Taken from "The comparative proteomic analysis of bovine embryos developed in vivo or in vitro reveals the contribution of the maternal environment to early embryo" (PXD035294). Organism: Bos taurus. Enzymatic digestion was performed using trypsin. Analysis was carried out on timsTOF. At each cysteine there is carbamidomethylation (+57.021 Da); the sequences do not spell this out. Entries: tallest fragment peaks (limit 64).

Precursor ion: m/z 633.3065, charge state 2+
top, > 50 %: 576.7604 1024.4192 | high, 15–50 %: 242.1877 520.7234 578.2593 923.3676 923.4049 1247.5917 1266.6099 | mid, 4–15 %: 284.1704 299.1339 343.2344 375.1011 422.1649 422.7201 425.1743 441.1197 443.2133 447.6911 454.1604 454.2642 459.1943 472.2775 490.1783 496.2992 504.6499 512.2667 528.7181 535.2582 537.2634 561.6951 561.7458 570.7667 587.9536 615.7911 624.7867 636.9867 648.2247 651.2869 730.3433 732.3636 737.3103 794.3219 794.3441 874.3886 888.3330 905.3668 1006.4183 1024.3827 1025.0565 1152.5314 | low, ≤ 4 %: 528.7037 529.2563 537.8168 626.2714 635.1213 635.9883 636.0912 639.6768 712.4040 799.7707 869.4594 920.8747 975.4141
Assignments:
422.1649,y3 +CDK
535.2582,y4 +L
737.3103,y6 +SD
794.3441,y7 +G
923.3676,y8 +E
1024.4192,y9 +T
1152.5314,y10 +K
576.7604,y10^2+
242.1877,b2 +LK
343.2344,b3 +T
472.2775,b4 +E
422.7201,b8^2+
905.3668,y8-18
1006.4183,y9-18
454.2642,b4-18
512.2667,b5-17
624.7867,parent-17^2+
Candidate sequences:
* LKTEGSDLCDK (prob. 0.99)
Modifications: only the fixed ones
Formula: C51H88N14O21S
Intensity explained: 45%
Protein match: Dolichyl-diphosphooligosaccharide--protein glycosyltransferase subunit 1 (RPN1, A0AAA9TFB6)